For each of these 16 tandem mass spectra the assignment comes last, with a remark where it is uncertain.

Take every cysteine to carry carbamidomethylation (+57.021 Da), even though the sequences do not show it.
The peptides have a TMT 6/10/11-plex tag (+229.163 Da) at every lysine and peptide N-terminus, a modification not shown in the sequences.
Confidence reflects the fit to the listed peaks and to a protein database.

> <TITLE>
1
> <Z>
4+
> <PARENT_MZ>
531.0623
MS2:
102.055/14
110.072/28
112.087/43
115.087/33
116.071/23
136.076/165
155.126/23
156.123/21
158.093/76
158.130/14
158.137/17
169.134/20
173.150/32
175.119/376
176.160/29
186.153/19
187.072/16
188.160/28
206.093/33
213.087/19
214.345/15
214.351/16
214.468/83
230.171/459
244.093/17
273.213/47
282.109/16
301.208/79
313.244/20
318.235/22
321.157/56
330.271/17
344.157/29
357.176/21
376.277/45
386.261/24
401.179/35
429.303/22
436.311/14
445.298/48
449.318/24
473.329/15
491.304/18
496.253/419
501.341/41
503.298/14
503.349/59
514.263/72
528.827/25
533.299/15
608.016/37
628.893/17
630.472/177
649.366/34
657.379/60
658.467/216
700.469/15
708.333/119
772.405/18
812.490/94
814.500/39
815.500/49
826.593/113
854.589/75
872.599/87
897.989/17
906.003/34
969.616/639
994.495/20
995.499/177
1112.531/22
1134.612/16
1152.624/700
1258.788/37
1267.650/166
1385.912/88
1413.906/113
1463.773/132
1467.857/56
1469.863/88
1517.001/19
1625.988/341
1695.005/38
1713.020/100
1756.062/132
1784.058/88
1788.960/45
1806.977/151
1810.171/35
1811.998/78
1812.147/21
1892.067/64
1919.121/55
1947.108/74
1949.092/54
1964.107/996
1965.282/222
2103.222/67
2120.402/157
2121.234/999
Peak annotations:
m/z 175.119: y1 +R
m/z 496.253: y4 +SAY
m/z 708.333: y6 +PD
m/z 533.299: y7++ +K
m/z 1152.624: y8 +S
m/z 301.208: b1 +A
m/z 658.467: b2 +K
m/z 854.589: b4 +PV
m/z 158.093: y1-NH3
m/z 321.157: y2-NH3
m/z 1134.612: y8-H2O
m/z 1695.005: b10-NH3
m/z 273.213: a1
m/z 630.472: a2
m/z 826.593: a4
m/z 657.379: int(SKPD)
m/z 112.087: imm R-NH3
m/z 136.076: imm Y
m/z 230.171: cleaved tag
Rank 1: AKPVNSKPDSAYR with an M+1 precursor, 90%
Modified residues: only the fixed ones
Formula: C86[13C]12H161N22[15N]3O26
Intensity explained: 32%

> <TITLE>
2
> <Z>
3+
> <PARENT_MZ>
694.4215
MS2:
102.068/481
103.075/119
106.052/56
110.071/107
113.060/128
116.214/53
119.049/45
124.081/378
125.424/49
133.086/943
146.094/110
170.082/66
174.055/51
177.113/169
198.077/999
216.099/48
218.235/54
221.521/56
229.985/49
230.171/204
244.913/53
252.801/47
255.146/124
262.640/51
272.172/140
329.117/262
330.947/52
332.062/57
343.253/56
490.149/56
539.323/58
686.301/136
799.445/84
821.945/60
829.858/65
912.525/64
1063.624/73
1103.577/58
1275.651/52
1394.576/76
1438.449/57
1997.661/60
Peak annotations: none
Rank 1: no confident match

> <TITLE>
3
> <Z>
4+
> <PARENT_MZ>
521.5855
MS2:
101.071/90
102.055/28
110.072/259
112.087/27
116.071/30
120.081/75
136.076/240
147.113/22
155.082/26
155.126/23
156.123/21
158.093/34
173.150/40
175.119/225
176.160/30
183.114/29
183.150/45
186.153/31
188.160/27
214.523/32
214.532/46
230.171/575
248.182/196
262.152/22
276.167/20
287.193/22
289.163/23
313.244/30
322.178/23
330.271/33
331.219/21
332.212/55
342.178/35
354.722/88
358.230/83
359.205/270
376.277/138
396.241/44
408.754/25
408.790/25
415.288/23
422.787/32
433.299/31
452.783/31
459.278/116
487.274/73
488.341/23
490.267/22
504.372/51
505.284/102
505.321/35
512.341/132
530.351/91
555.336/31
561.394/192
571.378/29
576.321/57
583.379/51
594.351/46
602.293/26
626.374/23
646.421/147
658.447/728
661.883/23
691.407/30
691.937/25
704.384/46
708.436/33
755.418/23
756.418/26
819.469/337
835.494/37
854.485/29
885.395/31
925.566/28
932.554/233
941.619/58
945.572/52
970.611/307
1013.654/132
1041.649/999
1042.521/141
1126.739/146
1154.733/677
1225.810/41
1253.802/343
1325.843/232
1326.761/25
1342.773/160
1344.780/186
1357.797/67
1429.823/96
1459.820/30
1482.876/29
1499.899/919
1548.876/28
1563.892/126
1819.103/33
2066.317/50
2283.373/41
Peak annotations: none
Rank 1: no confident match

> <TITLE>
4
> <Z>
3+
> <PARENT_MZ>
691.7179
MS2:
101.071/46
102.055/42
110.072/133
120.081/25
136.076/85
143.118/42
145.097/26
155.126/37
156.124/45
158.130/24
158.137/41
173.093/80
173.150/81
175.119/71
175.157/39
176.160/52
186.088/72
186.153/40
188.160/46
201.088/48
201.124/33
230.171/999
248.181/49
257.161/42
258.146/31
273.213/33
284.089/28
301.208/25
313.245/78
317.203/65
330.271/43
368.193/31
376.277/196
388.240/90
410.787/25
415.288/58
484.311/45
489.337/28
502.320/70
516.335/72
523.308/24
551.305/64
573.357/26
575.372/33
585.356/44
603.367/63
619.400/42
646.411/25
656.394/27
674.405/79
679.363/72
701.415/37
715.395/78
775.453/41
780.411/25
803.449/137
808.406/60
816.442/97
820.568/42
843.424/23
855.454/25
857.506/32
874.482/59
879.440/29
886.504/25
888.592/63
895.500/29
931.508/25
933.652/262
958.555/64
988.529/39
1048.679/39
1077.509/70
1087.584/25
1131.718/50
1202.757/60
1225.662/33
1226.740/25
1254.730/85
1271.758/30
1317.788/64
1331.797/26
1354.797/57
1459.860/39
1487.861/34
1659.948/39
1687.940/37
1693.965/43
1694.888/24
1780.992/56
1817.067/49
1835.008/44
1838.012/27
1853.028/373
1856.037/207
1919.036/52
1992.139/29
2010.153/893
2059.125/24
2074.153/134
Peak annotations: none
Rank 1: unassigned

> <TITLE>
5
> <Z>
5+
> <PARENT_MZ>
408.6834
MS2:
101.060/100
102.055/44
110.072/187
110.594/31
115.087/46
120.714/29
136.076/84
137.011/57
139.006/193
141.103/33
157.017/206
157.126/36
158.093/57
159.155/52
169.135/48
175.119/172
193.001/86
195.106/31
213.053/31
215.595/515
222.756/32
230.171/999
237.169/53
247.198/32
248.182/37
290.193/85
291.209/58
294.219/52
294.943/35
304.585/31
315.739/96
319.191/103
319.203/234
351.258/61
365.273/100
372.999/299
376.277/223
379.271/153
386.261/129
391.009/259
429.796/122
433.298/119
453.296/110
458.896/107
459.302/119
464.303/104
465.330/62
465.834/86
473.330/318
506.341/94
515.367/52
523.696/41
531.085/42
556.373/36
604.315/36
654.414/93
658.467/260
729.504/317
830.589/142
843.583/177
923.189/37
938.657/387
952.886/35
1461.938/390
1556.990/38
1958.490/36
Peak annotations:
m/z 376.277: y1 +K
m/z 473.330: y2 +P
m/z 237.169: y2++
m/z 830.589: y3 +K
m/z 294.219: b1++ +K
m/z 110.072: imm H
m/z 230.171: cleaved tag
Rank 1: KKHQKPK, 45%

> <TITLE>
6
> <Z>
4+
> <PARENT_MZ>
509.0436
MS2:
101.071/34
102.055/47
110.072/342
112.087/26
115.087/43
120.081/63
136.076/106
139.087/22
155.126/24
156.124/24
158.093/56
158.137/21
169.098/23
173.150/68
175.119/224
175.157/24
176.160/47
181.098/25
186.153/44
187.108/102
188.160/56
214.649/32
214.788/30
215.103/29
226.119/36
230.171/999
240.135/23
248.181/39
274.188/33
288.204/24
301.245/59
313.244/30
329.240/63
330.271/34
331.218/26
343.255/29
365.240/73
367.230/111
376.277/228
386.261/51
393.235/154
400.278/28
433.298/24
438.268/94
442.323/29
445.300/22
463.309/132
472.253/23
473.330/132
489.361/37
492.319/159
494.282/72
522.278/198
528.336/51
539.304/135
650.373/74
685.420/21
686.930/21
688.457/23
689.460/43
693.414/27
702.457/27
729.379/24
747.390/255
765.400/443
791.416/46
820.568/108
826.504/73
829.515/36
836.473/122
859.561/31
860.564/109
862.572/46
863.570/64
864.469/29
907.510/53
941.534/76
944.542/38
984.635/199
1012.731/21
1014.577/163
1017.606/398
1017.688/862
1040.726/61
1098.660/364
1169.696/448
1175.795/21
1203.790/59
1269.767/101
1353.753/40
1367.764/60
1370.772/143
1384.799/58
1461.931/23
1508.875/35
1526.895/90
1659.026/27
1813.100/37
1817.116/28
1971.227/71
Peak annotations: none
Rank 1: unknown

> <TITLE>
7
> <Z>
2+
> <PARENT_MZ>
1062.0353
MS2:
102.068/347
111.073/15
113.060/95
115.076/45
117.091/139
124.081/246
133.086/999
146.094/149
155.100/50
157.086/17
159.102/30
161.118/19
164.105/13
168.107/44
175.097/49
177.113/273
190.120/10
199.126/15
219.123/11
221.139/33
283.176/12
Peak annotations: none
Rank 1: no peptide assigned

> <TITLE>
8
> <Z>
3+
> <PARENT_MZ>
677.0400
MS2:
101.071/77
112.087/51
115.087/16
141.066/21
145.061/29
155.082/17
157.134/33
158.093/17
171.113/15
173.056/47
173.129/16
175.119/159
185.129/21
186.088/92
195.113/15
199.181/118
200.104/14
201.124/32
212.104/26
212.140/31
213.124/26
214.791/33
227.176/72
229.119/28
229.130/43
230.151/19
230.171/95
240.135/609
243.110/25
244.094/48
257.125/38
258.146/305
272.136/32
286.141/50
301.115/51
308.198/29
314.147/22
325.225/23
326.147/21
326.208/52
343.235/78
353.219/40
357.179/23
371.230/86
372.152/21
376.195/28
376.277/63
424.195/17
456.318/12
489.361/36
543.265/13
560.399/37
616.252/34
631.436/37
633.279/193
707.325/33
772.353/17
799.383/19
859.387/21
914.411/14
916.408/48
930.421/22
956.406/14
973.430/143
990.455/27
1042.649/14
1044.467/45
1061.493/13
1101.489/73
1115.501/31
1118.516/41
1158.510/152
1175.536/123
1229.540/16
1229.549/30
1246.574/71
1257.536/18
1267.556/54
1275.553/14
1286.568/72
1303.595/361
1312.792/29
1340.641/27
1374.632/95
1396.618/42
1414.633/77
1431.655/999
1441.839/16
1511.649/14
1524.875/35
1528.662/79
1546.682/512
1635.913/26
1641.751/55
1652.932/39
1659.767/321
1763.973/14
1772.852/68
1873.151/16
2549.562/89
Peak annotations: none
Rank 1: no reliable match

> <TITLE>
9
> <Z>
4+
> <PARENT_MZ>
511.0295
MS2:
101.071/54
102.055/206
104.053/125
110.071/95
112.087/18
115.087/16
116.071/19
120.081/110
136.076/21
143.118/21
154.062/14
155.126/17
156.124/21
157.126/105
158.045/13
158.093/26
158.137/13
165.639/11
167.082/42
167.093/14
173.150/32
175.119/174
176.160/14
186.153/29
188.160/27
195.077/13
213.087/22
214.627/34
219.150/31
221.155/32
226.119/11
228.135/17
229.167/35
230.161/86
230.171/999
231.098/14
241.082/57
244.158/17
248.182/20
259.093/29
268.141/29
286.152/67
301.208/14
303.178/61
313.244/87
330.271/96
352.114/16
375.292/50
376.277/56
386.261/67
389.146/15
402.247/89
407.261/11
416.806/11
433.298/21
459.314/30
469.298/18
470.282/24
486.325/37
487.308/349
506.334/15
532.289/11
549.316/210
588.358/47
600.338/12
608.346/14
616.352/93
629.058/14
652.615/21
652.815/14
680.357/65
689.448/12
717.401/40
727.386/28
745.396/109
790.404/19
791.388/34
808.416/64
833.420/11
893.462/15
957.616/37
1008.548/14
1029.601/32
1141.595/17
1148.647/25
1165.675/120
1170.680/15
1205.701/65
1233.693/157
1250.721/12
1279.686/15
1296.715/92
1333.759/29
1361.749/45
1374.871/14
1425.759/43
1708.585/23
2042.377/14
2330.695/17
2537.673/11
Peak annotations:
m/z 175.119: y1 +R
m/z 1296.715: y8
m/z 1425.759: y9 +E
m/z 487.308: b3 +VSA
m/z 616.352: b4 +E
m/z 745.396: b5 +E
m/z 158.093: y1-NH3
m/z 1279.686: y8-NH3
m/z 1361.749: y9-CH4SO
m/z 469.298: b3-H2O
m/z 727.386: b5-H2O
m/z 459.314: a3
m/z 588.358: a4
m/z 717.401: a5
m/z 102.055: imm E
m/z 104.053: imm M
m/z 110.071: imm H
m/z 112.087: imm R-NH3
m/z 120.081: imm F
m/z 136.076: imm Y
m/z 230.171: cleaved tag
Rank 1: VSAEEAM(ox)KHVYFR, 65%

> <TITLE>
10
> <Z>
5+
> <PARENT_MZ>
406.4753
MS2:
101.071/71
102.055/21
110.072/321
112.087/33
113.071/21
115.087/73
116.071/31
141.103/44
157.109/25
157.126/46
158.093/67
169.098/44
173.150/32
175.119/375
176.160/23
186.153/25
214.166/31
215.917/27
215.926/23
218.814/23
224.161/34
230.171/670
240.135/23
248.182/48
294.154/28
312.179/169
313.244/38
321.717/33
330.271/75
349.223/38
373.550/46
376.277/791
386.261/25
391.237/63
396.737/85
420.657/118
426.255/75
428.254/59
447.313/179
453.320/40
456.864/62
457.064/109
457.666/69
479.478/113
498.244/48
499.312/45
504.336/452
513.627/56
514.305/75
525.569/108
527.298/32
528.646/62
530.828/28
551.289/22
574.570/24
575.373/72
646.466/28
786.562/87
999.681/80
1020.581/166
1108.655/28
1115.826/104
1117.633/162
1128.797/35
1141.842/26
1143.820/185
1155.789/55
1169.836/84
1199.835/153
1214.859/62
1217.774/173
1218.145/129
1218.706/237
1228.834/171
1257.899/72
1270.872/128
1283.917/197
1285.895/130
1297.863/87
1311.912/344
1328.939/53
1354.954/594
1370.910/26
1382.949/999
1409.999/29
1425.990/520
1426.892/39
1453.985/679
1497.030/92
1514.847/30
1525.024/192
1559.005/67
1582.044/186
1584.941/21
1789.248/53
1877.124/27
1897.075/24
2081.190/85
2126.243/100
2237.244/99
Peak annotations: none
Rank 1: no peptide assigned

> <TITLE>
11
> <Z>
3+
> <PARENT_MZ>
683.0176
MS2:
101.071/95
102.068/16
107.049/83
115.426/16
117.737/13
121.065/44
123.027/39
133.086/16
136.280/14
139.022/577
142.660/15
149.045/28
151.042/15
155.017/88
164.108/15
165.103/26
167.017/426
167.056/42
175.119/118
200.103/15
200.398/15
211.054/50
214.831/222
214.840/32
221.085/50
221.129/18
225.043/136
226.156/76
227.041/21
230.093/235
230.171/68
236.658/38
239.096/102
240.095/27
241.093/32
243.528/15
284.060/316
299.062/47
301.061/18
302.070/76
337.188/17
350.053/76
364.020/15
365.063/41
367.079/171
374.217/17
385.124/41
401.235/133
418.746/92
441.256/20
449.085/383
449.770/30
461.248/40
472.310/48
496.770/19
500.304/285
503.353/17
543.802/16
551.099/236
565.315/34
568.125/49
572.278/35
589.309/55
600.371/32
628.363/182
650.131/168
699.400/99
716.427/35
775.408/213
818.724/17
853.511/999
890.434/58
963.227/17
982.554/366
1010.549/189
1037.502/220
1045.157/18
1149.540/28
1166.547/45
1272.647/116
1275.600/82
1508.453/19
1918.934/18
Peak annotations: none
Rank 1: unknown

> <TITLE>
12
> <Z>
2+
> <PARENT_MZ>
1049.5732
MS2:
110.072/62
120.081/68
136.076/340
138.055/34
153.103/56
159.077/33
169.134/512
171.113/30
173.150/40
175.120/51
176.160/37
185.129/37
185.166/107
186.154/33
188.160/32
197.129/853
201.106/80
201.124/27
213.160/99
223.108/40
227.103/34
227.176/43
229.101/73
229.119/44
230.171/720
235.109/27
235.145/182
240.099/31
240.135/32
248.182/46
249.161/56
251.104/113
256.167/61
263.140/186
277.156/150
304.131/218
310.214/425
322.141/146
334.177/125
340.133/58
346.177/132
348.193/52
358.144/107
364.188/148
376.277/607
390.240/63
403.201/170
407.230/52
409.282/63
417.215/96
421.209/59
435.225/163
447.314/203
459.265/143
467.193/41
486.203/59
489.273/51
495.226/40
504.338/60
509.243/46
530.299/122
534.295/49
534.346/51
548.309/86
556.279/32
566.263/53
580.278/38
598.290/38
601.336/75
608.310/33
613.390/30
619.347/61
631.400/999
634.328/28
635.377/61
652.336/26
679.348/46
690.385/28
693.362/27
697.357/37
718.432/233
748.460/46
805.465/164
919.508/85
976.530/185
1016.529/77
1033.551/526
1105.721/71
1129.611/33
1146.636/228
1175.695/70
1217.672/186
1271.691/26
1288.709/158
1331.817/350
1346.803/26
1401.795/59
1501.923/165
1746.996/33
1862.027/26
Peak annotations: none
Rank 1: no reliable match

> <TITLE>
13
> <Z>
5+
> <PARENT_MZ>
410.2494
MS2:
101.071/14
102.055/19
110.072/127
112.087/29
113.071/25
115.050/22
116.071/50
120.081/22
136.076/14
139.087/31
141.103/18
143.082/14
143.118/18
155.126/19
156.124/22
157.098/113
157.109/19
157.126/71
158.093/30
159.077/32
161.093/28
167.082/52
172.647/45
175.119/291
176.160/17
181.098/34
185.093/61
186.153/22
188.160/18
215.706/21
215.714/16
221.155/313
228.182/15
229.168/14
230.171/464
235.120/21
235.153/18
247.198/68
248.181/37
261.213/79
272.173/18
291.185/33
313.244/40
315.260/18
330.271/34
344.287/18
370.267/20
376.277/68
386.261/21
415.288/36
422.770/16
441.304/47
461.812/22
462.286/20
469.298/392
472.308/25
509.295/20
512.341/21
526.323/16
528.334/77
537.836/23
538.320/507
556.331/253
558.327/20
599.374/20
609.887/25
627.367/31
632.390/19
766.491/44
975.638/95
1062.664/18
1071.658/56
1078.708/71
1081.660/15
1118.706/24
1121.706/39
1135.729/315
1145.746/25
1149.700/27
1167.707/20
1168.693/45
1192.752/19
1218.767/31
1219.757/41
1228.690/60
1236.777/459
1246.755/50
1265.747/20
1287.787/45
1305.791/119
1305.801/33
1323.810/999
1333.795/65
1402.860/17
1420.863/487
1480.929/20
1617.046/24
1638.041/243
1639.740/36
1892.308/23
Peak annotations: none
Rank 1: no peptide assigned

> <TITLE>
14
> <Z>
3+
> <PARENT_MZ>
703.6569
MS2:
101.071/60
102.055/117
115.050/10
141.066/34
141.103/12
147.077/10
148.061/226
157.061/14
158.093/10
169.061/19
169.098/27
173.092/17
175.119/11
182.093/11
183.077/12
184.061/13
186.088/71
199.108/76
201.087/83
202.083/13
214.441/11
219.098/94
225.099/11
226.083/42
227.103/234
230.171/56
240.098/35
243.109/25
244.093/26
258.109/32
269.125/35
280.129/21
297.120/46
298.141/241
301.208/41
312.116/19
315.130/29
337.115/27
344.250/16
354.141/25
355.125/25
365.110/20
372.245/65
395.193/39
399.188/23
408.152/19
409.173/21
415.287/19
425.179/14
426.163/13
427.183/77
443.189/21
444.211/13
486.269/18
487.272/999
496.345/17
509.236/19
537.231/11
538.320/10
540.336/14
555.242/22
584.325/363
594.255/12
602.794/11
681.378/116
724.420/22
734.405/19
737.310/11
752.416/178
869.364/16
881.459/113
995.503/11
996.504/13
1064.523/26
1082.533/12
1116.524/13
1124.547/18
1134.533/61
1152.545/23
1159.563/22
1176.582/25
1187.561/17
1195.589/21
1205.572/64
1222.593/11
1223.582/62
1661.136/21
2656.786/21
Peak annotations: none
Rank 1: unidentified

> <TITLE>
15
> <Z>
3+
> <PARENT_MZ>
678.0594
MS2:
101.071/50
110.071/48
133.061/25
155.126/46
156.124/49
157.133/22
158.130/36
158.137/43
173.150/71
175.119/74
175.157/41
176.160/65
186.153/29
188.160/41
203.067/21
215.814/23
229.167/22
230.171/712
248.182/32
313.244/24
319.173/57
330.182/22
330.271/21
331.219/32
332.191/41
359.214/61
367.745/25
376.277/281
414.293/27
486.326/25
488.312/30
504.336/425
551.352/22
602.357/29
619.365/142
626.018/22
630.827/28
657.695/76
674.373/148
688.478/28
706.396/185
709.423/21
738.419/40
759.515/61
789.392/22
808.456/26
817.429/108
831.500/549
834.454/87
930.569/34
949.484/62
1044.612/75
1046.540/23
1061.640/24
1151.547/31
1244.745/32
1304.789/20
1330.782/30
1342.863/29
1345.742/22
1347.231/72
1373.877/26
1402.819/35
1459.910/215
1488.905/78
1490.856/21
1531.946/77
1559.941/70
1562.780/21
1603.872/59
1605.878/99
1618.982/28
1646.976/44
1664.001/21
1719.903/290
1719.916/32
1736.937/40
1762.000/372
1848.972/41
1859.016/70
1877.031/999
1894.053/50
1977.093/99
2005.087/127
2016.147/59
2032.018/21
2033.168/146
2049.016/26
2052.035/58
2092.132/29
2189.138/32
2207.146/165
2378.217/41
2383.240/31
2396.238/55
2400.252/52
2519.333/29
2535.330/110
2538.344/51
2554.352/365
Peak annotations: none
Rank 1: no confident match

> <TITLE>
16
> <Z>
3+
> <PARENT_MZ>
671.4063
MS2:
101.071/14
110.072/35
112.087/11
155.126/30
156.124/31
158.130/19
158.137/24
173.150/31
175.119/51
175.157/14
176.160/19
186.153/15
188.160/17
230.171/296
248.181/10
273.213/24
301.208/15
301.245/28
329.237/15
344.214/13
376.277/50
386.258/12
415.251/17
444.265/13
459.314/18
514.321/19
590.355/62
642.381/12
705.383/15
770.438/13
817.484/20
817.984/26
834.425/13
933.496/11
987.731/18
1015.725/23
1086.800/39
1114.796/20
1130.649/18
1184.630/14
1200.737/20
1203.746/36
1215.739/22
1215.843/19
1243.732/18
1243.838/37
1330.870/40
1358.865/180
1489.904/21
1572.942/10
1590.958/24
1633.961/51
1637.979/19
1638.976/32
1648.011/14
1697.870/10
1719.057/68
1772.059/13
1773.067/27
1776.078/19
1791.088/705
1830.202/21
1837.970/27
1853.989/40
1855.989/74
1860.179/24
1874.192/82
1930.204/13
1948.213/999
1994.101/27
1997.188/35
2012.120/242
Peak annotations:
m/z 376.277: y1 +K
m/z 301.208: b1 +A
m/z 1015.725: b3 +KK
m/z 1114.796: b4 +V
m/z 1243.838: b5 +E
m/z 1358.865: b6 +D
m/z 1489.904: b7 +M
m/z 459.314: y2-CH4SO
m/z 590.355: y3-CH4SO
m/z 705.383: y4-CH4SO
m/z 834.425: y5-CH4SO
m/z 933.496: y6-CH4SO
m/z 1648.011: y8-CH4SO
m/z 1572.942: b8-CH4SO
m/z 273.213: a1
m/z 987.731: a3
m/z 1086.800: a4
m/z 1215.843: a5
m/z 1330.870: a6
m/z 230.171: cleaved tag
Rank 1: AKKVEDMM(ox)K, 75%; or AKKVEDM(ox)MK, 15%
Localization is not certain.

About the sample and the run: Sampled organism(s): Homo sapiens. Digestion protease: trypsin. Instrument = Q Exactive HF-X. Fragment m/z values are singly charged equivalents where a charge could be assigned, and as recorded otherwise.